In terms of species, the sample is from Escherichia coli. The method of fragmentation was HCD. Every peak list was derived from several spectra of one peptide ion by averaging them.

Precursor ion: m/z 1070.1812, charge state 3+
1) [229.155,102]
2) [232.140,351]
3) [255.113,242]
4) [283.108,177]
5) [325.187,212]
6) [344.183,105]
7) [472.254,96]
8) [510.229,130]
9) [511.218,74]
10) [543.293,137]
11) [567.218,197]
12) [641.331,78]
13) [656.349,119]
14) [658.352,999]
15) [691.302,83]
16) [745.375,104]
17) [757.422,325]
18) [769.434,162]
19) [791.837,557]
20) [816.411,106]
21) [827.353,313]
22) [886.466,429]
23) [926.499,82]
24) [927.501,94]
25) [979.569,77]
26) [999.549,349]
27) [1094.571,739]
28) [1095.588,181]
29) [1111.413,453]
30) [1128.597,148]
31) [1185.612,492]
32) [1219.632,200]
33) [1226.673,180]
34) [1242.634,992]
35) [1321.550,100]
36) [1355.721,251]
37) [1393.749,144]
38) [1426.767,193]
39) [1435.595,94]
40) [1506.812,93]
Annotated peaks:
232.14	y2
658.35	y6
757.42	y7
886.47	y8
999.55	y9
1128.60	y10
1185.61	y11
1242.63	y12
1355.72	y13
1426.77	y14
691.30	b6
543.29	y5-H2O
641.33	y6-NH3
283.11	b3-H2O
510.23	b5-H2O
511.22	b5-NH3
325.19	int(PIN)
472.25	int(PINF)
Best candidate: EGNNLYCEVPINFAM[Oxidation]AALGGEIEVPTLDGR [90%]
Elemental formula: C139H218N36O47S2
Intensity explained: 55%
Bond coverage: 11 of 29
Protein: Chaperone protein DnaJ (dnaJ, P08622)
Position in protein: 259-288